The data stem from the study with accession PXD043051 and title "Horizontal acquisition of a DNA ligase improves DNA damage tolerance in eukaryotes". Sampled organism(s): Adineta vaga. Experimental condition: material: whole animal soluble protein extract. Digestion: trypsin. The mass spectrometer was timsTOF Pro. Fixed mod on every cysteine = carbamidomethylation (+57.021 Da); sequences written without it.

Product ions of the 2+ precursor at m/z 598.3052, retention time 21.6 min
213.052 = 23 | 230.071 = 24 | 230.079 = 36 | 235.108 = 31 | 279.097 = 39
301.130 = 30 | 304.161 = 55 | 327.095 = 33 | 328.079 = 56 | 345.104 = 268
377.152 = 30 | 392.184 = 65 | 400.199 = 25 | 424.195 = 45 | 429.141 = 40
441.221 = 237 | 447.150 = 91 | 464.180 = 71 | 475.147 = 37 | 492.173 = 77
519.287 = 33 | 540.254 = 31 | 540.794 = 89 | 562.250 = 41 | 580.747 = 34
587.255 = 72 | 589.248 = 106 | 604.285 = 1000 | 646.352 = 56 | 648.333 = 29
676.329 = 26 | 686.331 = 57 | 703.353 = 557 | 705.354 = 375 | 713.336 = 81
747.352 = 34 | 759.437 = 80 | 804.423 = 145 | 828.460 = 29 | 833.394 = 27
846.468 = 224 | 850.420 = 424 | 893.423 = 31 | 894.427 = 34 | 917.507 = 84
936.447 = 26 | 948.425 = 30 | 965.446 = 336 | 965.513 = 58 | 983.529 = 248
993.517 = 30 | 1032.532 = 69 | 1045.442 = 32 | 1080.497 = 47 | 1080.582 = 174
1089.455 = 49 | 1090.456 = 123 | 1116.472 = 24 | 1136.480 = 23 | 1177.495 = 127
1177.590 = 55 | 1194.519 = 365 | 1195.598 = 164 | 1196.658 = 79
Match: YDLVGETDRK
Conf.: very likely, 90%
Modified residues: none | Elemental formula: C51H82N14O19 | Error: +6.5 ppm | Explained intensity: 14% | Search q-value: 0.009 | Stretches of unproven order: T7-K10
What each peak is:
| m/z | ion |
|---|---|
| 279.097 | b2 |
| 392.184 | b3 |
| 519.287 | y4 |
| 648.333 | y5 |
| 705.354 | y6 |
| 804.423 | y7 |
| 917.507 | y8 |
| 1032.532 | y9 |
| 1195.598 | precursor |
Likely also present: DNDFVYHER/2 at m/z 597.76, with b2 230.079, y2 304.161, b3 345.104, y3 441.221, b4 492.173, y4 604.285, y5 703.353, y6 850.420, y7 965.446